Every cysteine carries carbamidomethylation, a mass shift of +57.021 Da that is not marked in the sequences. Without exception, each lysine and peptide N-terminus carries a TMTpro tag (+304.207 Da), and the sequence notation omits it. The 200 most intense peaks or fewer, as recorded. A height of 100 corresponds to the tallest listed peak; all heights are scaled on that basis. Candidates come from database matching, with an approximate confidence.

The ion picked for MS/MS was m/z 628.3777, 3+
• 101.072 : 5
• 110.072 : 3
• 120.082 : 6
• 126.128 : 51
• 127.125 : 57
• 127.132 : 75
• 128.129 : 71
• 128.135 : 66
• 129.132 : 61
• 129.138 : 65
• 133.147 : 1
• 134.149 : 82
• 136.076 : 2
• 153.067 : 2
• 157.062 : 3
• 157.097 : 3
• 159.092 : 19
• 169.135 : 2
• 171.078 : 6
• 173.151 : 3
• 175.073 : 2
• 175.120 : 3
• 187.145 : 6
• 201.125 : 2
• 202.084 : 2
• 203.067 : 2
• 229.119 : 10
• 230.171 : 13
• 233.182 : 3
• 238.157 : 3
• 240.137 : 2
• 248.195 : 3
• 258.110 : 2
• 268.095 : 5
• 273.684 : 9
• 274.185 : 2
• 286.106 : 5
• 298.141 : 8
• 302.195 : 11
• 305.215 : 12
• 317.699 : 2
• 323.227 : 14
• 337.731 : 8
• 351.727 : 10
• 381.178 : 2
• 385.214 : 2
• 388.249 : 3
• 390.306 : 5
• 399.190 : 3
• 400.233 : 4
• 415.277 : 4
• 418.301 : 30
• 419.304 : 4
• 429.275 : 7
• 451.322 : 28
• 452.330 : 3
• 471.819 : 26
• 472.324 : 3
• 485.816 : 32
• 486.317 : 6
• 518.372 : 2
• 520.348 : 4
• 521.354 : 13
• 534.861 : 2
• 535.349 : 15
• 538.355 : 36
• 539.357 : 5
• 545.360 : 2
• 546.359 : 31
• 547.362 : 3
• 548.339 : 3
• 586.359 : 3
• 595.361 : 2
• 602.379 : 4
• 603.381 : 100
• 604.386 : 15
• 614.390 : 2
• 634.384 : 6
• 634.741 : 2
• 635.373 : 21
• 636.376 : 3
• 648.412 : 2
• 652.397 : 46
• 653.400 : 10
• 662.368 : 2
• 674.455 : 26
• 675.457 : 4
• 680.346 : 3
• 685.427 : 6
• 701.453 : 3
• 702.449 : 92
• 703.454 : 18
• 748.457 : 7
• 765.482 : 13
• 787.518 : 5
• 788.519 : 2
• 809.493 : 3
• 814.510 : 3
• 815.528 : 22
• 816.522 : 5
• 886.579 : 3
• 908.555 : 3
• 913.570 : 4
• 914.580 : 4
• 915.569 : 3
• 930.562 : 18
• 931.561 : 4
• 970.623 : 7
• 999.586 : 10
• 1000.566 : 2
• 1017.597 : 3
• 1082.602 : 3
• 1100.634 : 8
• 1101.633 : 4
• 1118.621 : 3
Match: LQGVLDSTLNSK (prob. 0.99)
Modifications: only the fixed ones; Molecular formula: C70[13C]14H145N17[15N]4O26; Theoretical neutral mass: 1882.1021 Da; Precursor error: +4.9 ppm; Cleavages seen: 11 of 11; Protein match: Calcium-dependent secretion activator 1 (Cadps, Q80TJ1); Residues: 1304-1315; Order not shown by the fragments: none
Peak annotations: b3 603.38; b4 702.45; tag reporter 134.15; tag reporter 127.13; tag reporter 128.13; tag reporter 128.14; tag reporter 129.14; tag reporter 129.13; tag reporter 127.13; tag reporter 126.13; y3 652.40; y2 538.36; b2 546.36; b1 418.30; y1 451.32; a4 674.46; b5 815.53; y3-NH3 635.37; b6 930.56; b4 M+1 703.45; b3 M+1 604.39; y4 765.48; whole tag 305.22; y3 M+1 653.40; b7-H2O 999.59; LD internal 229.12; b8-H2O 1100.63; y4-NH3 748.46; y3-H2O 634.38; b4-NH3 685.43; imm. Q 101.07; y2 M+1 539.36; a1 390.31; a4 M+1 675.46; b8-H2O M+1 1101.63; b6 M+1 931.56; b1 M+1 419.30; y2-H2O 520.35; b7 1017.60; y3-NH3 M+1 636.38; b3-NH3 586.36; GV internal 157.10; b2 M+1 547.36; b7-NH3 1000.57; y3-H2O++ 317.70; NS internal 202.08; LD-CO internal 201.13; DS internal 203.07; DS-CO internal 175.07; tag reporter 133.15

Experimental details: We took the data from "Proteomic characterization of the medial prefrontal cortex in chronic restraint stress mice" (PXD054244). Biological source: Mus musculus. Medial prefrontal cortex lysed in SDS buffer with protease inhibitors, reduced with DTT, alkylated with iodoacetamide, acetone precipitated, digested, TMT labelled; LC-MS/MS on Orbitrap Fusion Lumos. Experimental condition: material: medial prefrontal cortex. The digesting enzyme was trypsin. Acquired on Orbitrap Fusion Lumos.